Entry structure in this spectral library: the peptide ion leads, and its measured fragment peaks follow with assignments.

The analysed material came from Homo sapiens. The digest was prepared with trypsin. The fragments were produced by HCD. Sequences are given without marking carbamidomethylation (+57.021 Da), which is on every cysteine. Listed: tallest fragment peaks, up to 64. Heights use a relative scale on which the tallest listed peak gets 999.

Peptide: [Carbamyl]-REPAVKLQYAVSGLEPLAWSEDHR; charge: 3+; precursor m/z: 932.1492
211.144,69 "PL internal"
227.103,42 "EP internal"
244.165,146
258.146,39 "AVS internal"
282.181,41 "PLA internal"
286.150,39
312.177,455 "y2"
357.249,35
362.707,75 "b6²⁺"
419.250,35 "b7²⁺"
483.278,95 "b8²⁺"
553.309,174
555.770,292 "y9²⁺"
556.788,94
564.810,249 "b9²⁺"
570.334,79
591.818,79 "b10-NH3²⁺"
600.333,272 "b10²⁺"
611.285,42 "y10-H2O²⁺"
643.279,230 "y5"
649.861,115 "b11²⁺"
666.349,80
669.325,37
684.377,38 "b12-H2O²⁺"
693.375,72 "b12²⁺"
707.379,37 "b6-NH3"
712.893,67 "b13-H2O²⁺"
713.380,94 "b13-NH3²⁺"
721.886,78 "b13²⁺"
724.406,118 "b6"
778.427,41 "b14²⁺"
829.353,252 "y6"
837.494,114 "b7"
838.484,38
900.390,222 "y7"
918.145,42
918.471,81
926.794,35
948.522,40 "b8-NH3"
965.549,233 "b8"
1013.496,87 "y8"
1110.532,999 "y9"
1128.600,134 "b9"
1199.654,240 "b10"
1201.640,37
1222.582,38
1239.570,266 "y10"
1271.720,70
1298.716,165 "b11"
1352.649,72 "y11"
1353.653,92 "y11 isotope"
1368.715,40 "b12-NH3"
1370.693,42
1385.730,35 "b12"
1409.671,157 "y12"
1427.783,112
1442.757,77 "b13"
1496.707,247 "y13"
1595.779,95 "y14"
1642.885,79
1667.839,40
1684.907,165 "b15"
1685.873,124
1686.903,43
Confidence: 0.99

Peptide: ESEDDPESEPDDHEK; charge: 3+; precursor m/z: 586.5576
102.055,650 "a1"
115.086,102
126.055,100
130.050,81
136.061,29
136.075,82
143.081,133
147.112,34 "y1"
171.076,219
181.060,33
189.086,129 "a2"
195.076,26
199.071,289 "b2-H2O"
199.107,72 "PE-CO internal"
217.081,156 "b2"
227.066,38 "ED-H2O internal"
227.102,199 "PE internal"
245.076,71 "ED internal"
276.154,41 "y2"
282.108,26
296.124,28 "PES-H2O internal"
310.102,110
314.133,79 "PES internal"
324.081,27
328.113,111 "b3-H2O"
342.092,114 "EDD-H2O internal"
360.102,34 "EDD internal"
370.663,313 "y6²⁺"
395.169,32
413.213,36 "y3"
425.129,68
426.179,76 "y7-H2O²⁺"
443.140,111 "b4-H2O"
443.174,57 "PESE internal"
478.701,28 "y8²⁺"
528.240,84 "y4"
534.216,64 "y9-H2O²⁺"
545.702,34
558.165,65 "b5-H2O"
573.736,87
576.176,69 "b5"
582.742,167 "y10-H2O²⁺"
591.748,999 "y10²⁺"
594.213,37 "PDDHE internal"
643.265,33 "y5"
649.262,165 "y11²⁺"
654.748,31
655.216,38 "b6-H2O"
670.781,33
673.230,38 "b6"
706.777,131 "y12²⁺"
717.287,27
718.289,32
722.310,29 "y6-H2O"
726.291,75
740.319,687 "y6"
762.787,40 "y13-NH3²⁺"
771.295,88 "y13²⁺"
812.309,27
869.357,74 "y7"
938.379,31 "y8-H2O"
956.393,294 "y8"
1085.433,66 "y9"
1182.480,29 "y10"
Confidence: 0.99

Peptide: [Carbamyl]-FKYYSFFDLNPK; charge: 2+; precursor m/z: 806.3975
120.081,999 "imm F"
127.087,493
129.102,363 "y1-H2O"
136.076,392 "imm Y"
147.113,100 "y1"
159.092,34
165.102,203
169.134,89
175.119,87
187.144,102
197.129,71
200.103,106
207.113,31 "SF-CO internal"
214.118,68
223.107,66 "YS-CO internal"
226.154,88 "y2-H2O"
235.107,61 "SF internal"
244.165,559 "y2"
251.102,55 "YS internal"
274.154,148
276.172,210
290.150,88
299.139,185 "YY-CO internal"
302.150,628 "b2-NH3"
318.144,54
319.176,845 "b2"
327.133,85 "YY internal"
335.170,33
341.182,143 "y3-NH3"
358.208,368 "y3"
363.166,62
410.170,70 "FFD internal"
439.234,81
465.213,291 "b3-NH3"
471.292,307 "y4"
482.239,242 "b3"
497.202,90 "SFFD internal"
586.316,157 "y5"
592.281,50
610.286,55
637.292,82
681.307,59
733.385,226 "y6"
751.358,32
773.349,49
774.709,158
775.043,53
784.983,252
785.488,290
788.325,67
798.472,55
823.333,56
880.457,310 "y7"
887.396,62
958.963,52
967.487,727 "y8"
979.464,59
1050.477,32
1051.458,58
1102.032,55
1113.037,185
1130.550,620 "y9"
1278.564,49
1293.609,856 "y10"
Confidence: 0.98